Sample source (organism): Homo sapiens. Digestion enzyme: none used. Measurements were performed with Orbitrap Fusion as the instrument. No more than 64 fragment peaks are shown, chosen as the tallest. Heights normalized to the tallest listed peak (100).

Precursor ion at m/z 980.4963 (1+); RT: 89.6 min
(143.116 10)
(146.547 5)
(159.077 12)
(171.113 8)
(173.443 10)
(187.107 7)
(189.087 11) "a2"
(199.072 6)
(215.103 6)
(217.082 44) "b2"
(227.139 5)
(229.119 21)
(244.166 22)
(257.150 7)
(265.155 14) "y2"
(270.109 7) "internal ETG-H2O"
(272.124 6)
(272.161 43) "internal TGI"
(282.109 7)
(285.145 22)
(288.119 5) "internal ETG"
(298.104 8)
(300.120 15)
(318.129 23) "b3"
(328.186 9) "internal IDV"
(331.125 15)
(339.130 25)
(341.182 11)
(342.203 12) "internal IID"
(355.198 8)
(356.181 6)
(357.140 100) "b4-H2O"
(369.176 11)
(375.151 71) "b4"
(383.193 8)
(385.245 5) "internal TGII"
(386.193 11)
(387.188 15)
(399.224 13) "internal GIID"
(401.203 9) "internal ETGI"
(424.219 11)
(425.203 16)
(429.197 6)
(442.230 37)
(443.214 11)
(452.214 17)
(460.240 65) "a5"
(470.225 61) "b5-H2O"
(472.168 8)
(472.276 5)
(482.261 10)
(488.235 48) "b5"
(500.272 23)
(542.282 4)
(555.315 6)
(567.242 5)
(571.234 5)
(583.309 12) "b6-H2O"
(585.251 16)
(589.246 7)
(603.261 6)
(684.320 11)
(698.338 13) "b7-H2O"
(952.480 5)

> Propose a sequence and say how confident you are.
SETGIIDVF (near certain)

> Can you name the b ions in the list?
b2, b3, b4 and b5.